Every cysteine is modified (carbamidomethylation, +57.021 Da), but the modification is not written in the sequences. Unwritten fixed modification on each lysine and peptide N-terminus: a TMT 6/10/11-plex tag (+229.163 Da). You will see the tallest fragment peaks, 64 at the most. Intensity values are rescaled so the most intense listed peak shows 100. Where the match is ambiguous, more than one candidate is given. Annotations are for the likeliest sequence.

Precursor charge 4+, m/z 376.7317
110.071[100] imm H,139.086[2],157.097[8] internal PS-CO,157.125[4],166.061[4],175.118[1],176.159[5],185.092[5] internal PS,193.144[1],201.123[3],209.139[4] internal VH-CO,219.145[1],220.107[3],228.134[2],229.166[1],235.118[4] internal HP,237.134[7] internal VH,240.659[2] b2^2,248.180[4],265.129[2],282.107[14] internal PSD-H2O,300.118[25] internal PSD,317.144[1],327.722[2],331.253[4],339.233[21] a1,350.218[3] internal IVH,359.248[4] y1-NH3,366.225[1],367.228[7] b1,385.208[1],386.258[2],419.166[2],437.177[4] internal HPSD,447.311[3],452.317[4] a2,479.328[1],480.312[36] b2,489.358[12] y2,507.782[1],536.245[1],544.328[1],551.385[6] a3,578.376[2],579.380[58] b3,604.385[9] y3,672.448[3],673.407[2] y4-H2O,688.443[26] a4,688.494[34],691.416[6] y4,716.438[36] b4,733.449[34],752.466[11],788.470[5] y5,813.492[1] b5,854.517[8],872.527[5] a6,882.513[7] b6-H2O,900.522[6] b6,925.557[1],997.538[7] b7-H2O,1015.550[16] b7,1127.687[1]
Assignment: HIVHPSDIK, 99%
PTMs: only the fixed ones
Calculated monoisotopic mass: 1502.8975 Da
Bond coverage: 7 of 8
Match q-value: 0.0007
Protein's organism: Nematostella vectensis
Measured neutral mass: 1502.898 Da

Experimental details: Source species: Nematostella vectensis. Protease used: trypsin. The mass spectrometer used for acquisition was Q Exactive.